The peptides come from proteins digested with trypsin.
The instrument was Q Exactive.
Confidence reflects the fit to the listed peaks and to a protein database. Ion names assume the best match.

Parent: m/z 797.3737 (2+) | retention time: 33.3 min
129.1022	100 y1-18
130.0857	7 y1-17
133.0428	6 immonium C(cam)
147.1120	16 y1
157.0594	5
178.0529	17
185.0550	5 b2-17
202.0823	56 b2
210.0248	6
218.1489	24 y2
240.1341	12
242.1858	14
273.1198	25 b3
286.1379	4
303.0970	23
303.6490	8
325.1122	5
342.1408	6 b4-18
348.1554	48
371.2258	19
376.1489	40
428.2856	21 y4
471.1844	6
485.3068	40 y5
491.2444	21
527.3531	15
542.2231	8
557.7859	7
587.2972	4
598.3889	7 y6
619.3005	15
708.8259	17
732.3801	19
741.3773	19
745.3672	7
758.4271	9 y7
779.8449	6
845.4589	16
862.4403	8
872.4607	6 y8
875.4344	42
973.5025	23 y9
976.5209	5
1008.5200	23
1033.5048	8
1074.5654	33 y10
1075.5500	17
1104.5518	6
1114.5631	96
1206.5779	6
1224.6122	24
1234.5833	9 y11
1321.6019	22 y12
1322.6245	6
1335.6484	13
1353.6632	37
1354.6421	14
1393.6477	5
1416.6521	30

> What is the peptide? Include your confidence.
SNASC[+57.0215]TTNC[+57.0215]LGPLAK
Match confidence: secure, 99%

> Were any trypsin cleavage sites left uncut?
No site was missed.

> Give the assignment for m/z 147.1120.
m/z 147.1120 is identified as y1, representing the last residue (K), charge 1+.

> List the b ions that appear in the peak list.
b2 and b3.

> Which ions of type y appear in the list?
y1, y2, y4, y5, y6, y7, y8, y9, y10, y11 and y12.